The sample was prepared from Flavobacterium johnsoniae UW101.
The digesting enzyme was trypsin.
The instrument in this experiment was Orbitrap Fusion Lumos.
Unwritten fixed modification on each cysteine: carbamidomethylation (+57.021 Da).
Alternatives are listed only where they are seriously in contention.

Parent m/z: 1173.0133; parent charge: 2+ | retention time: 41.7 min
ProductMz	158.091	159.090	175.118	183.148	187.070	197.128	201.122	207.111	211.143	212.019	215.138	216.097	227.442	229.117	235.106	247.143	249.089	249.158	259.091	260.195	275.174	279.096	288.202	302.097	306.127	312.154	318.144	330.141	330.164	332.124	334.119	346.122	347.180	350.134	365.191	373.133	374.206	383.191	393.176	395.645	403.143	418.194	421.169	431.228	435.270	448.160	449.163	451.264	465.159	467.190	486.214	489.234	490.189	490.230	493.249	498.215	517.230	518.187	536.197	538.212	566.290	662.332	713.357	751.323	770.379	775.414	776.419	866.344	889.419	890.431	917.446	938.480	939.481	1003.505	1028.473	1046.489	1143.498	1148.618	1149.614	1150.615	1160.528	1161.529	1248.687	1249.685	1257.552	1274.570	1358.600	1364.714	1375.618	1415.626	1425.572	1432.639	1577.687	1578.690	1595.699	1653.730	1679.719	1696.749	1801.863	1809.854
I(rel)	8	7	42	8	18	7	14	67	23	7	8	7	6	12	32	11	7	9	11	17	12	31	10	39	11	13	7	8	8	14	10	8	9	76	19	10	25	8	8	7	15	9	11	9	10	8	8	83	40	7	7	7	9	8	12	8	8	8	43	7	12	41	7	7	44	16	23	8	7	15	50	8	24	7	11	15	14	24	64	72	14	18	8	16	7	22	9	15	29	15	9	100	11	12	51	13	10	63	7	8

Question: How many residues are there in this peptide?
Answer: It has 20 residues.

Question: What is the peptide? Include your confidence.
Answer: AYDADITYGTNNEFGFDYLR (secure)

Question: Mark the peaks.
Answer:
158.091: y1-17
175.118: y1
187.070: internal DA
197.128: internal IT-18
201.122: internal DI-28
207.111: a2
215.138: internal IT
216.097: internal TN
229.117: internal DI
235.106: b2
279.096: internal YD
288.202: y2
302.097: internal DAD
312.154: internal DIT-18
330.141: internal TNN
330.164: internal DIT
332.124: b3-18
350.134: b3
393.176: a4
421.169: b4
451.264: y3
465.159: internal YDAD
467.190: internal FGFD
518.187: b5-18
536.197: b5
566.290: y4
713.357: y5
770.379: y6
917.446: y7
1028.473: y8-18
1046.489: y8
1143.498: y9-17
1160.528: y9
1161.529: y9 iso1
1257.552: y10-17
1274.570: y10
1358.600: y11-17
1375.618: y11
1415.626: y12-17
1432.639: y12
1577.687: y13-18
1578.690: y13-17
1595.699: y13
1679.719: y14-17
1696.749: y14

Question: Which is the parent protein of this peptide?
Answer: Protein translocase subunit SecA (secA, A5F9W6), residues 260 to 279.